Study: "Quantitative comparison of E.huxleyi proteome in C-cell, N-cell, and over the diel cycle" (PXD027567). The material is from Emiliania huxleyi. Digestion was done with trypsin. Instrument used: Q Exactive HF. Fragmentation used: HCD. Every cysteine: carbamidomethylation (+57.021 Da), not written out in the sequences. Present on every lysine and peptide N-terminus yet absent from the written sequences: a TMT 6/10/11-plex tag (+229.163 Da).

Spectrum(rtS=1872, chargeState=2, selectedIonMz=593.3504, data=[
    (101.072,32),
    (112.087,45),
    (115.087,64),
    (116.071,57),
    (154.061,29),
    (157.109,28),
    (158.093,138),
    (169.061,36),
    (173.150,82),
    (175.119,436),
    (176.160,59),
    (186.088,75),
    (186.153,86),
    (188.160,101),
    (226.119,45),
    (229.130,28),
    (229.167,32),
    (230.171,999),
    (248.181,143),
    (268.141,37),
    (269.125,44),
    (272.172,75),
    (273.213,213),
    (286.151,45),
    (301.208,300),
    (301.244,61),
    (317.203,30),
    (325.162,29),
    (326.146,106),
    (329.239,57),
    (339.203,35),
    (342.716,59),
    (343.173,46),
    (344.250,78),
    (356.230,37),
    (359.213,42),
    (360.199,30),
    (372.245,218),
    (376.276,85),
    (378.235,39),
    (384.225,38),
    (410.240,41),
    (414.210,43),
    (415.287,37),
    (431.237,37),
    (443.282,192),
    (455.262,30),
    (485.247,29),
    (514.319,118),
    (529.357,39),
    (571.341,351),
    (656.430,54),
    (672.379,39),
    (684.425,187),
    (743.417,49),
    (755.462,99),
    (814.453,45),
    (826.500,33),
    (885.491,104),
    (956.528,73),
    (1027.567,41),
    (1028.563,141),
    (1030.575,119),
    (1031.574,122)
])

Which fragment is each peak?
175.119 (y1 +R), 360.199 (y3 +GQ), 431.237 (y4 +A), 672.379 (y7 +GLA), 743.417 (y8 +A), 814.453 (y9 +A), 885.491 (y10 +A), 301.208 (b1 +A), 372.245 (b2 +A), 443.282 (b3 +A), 514.319 (b4 +A), 571.341 (b5 +G), 684.425 (b6 +L), 755.462 (b7 +A), 826.500 (b8 +A), 157.109 (y1-H2O), 158.093 (y1-NH3), 286.151 (y2-NH3), 343.173 (y3-NH3), 414.210 (y4-NH3), 485.247 (y5-NH3), 273.213 (a1), 344.250 (a2), 415.287 (a3), 656.430 (a6), 186.088 (internal GQ), 101.072 (imm. Q), 112.087 (imm. R-NH3), 230.171 (cleaved tag)

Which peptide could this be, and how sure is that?
AAAAGLAAGQR
Confidence: high

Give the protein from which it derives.
Enoyl reductase (ER) domain-containing protein (EHUX00137_LOCUS33175, A0A7S3T6S6), residues 394 to 404.